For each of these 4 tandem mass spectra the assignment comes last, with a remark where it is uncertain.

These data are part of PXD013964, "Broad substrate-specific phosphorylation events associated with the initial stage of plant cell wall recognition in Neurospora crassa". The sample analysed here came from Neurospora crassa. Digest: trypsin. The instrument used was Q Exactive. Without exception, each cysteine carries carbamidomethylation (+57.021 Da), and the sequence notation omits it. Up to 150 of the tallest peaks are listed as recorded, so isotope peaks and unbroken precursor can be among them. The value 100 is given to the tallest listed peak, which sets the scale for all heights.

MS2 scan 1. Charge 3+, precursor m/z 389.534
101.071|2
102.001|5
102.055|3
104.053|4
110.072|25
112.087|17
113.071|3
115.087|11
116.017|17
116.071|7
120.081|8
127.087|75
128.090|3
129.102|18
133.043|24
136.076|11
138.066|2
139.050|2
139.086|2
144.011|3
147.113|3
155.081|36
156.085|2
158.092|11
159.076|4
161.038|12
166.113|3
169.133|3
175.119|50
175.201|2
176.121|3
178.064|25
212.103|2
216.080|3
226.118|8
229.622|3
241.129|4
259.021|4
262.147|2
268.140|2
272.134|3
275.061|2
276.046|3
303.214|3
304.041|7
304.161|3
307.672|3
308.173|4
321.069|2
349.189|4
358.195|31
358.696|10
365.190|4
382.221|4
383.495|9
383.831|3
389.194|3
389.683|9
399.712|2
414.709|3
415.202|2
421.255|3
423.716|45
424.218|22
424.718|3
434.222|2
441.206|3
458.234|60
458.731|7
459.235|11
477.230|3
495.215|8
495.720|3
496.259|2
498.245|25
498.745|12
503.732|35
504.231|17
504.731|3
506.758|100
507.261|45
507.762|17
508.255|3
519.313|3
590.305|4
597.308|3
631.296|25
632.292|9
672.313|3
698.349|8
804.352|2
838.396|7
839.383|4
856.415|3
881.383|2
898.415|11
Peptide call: GPPGARPGMGNR
Confidence in the match: 90%
Theoretical neutral mass: 1165.5775 Da | Backbone bonds with an ion: 5 of 11 | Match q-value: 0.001
Labelled peaks: 506.758 y10(2+), 127.087 a2, 458.234 y9(2+), 175.119 y1, 507.261 y10(2+) M+1, 155.081 b2, 498.245 y10-17(2+), 631.296 y6, 507.762 y10(2+) M+2, 112.087 R-17 immonium, 498.745 y10-17(2+) M+1, 158.092 y1-17, 226.118 int. PGA, 104.053 M immonium, 382.221 int. PGAR, 308.173 b7-18(2+), 477.230 y4, 128.090 a2 M+1, 176.121 y1 M+1, 272.134 y2-17, 156.085 b2 M+1

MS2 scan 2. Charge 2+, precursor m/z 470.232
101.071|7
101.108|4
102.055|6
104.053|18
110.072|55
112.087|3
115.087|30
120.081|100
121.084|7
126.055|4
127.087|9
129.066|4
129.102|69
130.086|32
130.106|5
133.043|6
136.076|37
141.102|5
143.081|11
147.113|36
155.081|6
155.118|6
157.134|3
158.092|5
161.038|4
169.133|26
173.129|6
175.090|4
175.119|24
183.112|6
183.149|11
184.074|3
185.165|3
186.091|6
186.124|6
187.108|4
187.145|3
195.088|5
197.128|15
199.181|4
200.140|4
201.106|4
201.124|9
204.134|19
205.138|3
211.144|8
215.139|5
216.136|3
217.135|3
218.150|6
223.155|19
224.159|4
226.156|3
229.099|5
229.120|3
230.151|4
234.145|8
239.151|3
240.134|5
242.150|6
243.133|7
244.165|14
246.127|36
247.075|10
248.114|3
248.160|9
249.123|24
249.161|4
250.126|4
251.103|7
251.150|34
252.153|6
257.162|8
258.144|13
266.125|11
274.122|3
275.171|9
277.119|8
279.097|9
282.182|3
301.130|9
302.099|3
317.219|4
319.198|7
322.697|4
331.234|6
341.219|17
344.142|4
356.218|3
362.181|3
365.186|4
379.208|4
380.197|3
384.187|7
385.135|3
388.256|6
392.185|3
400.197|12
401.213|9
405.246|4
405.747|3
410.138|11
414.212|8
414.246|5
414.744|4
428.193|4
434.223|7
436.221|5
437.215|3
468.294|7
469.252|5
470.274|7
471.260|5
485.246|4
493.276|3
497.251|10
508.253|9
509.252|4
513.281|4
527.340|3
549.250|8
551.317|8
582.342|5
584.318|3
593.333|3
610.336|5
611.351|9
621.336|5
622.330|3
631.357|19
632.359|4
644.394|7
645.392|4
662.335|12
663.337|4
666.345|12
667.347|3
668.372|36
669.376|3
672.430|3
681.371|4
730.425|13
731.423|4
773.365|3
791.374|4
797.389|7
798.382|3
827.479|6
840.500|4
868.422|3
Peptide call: AAMDYLQK
Confidence in the match: 99%
Theoretical neutral mass: 938.4532 Da | Backbone bonds with an ion: 7 of 7 | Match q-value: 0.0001
Labelled peaks: 129.102 y1-18, 136.076 Y immonium, 246.127 a3, 147.113 y1, 130.086 y1-17, 115.087 a2, 104.053 M immonium, 258.144 y2-17, 666.345 y5, 143.081 b2, 410.138 int. MDY, 275.171 y2, 257.162 y2-18, 551.317 y4, 101.071 Q immonium, 797.389 y6, 388.256 y3, 130.106 y1-18 M+1, 101.108 K immonium, 667.347 y5 M+1, 274.122 b3, 868.422 y7

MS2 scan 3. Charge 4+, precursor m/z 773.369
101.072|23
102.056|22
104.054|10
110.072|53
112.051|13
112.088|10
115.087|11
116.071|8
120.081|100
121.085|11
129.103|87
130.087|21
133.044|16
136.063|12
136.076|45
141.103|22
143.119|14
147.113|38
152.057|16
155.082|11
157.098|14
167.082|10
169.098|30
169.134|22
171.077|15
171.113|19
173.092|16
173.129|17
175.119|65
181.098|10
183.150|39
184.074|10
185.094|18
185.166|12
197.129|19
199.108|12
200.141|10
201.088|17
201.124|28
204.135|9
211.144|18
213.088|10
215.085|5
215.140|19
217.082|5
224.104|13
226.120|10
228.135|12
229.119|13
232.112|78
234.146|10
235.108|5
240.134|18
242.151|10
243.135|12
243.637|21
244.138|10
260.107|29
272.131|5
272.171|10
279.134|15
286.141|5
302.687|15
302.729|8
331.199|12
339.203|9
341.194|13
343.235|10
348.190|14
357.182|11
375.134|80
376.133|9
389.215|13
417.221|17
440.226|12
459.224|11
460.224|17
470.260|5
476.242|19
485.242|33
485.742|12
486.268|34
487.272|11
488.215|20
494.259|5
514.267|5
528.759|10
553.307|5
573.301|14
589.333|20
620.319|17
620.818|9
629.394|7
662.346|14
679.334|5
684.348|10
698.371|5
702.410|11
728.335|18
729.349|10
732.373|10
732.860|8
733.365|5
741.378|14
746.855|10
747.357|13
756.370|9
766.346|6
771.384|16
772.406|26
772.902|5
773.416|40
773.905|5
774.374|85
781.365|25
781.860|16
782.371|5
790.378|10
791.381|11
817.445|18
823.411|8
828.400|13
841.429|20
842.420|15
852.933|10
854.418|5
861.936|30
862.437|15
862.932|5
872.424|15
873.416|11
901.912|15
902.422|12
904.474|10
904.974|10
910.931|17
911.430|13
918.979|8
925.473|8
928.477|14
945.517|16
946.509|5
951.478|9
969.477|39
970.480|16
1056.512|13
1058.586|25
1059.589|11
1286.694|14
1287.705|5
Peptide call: DRS(ph)VGGPETRFPISPSGITSPTSSQQHGK
Confidence in the match: 75%
Alternative assignments: DRSVGGPET(ph)RFPISPSGITSPTSSQQHGK, probability 10%; DRSVGGPETRFPIS(ph)PSGITSPTSSQQHGK, probability 5%
Labelled peaks (first sequence): 120.081 F immonium, 129.103 y1-18, 110.072 H immonium, 969.477 y9, 147.113 y1, 485.242 y9(2+), 861.936 b17-98(2+), 781.365 b14-18(2+), 101.072 Q immonium, 102.056 E immonium, 130.087 y1-17, 476.242 y9-18(2+), 910.931 b17(2+), 781.860 b14-18(2+) M+1, 771.384 y7, 970.480 y9 M+1, 862.437 b17-98(2+) M+1, 901.912 b17-18(2+), 872.424 y8, 741.378 b14-98(2+), 1056.512 y10, 341.194 y3, 747.357 b13(2+) M+1, 911.430 b17(2+) M+1, 485.742 y9(2+) M+1, 440.226 b4-98, 873.416 b16-18(2+), 791.381 y16-17(2+), 121.085 F immonium M+1, 528.759 y10(2+), 746.855 b13(2+), 684.348 y6, 112.088 R-17 immonium, 790.378 b14(2+), 204.135 y2, 951.478 y9-18, 756.370 y15(2+), 862.932 b17-98(2+) M+2, 286.141 int. TSP, 854.418 y8-18

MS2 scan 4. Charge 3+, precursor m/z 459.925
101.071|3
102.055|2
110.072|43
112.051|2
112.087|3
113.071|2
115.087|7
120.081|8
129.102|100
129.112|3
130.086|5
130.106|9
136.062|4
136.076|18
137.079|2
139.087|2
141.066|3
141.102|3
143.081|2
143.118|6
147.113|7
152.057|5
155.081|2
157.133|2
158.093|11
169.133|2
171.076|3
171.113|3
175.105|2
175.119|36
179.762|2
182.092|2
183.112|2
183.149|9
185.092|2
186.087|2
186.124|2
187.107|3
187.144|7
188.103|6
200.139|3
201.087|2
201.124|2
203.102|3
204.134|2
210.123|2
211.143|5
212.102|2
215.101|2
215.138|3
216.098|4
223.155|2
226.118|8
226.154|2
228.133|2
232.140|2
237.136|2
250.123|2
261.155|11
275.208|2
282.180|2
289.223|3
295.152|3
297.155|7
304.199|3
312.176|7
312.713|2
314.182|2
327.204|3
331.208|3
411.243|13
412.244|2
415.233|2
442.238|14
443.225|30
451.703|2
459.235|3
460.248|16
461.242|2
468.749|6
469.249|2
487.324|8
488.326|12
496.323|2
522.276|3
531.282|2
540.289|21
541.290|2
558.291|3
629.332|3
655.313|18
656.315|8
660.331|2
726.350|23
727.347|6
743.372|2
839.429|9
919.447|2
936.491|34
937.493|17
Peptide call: KNAKPLADEVHR
Confidence in the match: 99%
Theoretical neutral mass: 1376.7524 Da | Backbone bonds with an ion: 9 of 11 | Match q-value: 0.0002
Labelled peaks: 110.072 H immonium, 175.119 y1, 936.491 y8, 726.350 y6, 540.289 y4, 655.313 y5, 937.493 y8 M+1, 411.243 y3, 158.093 y1-17, 839.429 y7, 226.118 b2-17, 656.315 y5 M+1, 312.176 y2, 297.155 b3-17, 727.347 y6 M+1, 468.749 y8(2+), 522.276 y4-18, 129.112 R immonium, 295.152 y2-17, 112.087 R-17 immonium, 102.055 E immonium, 469.249 y8(2+) M+1, 113.071 b2-18(2+), 314.182 b3, 919.447 y8-17, 412.244 y3 M+1, 541.290 y4 M+1, 282.180 int. PLA